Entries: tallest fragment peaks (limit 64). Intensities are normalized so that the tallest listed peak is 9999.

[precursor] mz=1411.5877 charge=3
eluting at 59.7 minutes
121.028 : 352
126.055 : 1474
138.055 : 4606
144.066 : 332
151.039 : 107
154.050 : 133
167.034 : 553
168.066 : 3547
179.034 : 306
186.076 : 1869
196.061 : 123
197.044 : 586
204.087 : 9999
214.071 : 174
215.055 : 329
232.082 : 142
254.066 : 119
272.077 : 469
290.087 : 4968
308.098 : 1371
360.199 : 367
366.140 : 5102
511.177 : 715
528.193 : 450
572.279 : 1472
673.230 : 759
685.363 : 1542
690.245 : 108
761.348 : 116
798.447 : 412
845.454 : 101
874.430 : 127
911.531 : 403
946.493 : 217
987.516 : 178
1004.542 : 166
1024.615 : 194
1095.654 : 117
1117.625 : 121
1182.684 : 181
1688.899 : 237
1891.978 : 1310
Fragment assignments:
360.199 → y3 +QGR
572.279 → y5 +PD
685.363 → y6 +L
798.447 → y7 +I
911.531 → y8 +L
1024.615 → y9 +L
1095.654 → y10 +A
1182.684 → y11 +S
1004.542 → b10
1117.625 → b11 +L
761.348 → b8-NH3
874.430 → b9-NH3
987.516 → b10-NH3
138.055 → HexNAc fragment
144.066 → HexNAc fragment
168.066 → HexNAc-2H2O
186.076 → HexNAc-H2O
204.087 → HexNAc
290.087 → NeuGc-H2O
308.098 → NeuGc
366.140 → HexHexNAc
528.193 → Hex2HexNAc
946.493 → Y1++
1688.899 → Y0
1891.978 → Y1
ID: YTGN[+2543.8526]ASALLILPDQGR (highly likely, 90%)
Modifications: an N-glycan of composition HexNAc4Hex5NeuGc3 on N4; Molecular formula: C169H274N28O96; Monoisotopic mass: 4231.7419 Da; Precursor mass error: -0.2 ppm; Bonds covered: 8 of 15; From protein: Serine protease inhibitor A3K (Serpina3k, P07759); Residues: 267-282; Species: Mus musculus; Observed mass: 4231.741 Da

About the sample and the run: The specimen is from Mus musculus. Sample conditions: material: blood plasma. Cleaved with trypsin. Fragmentation was carried out by HCD.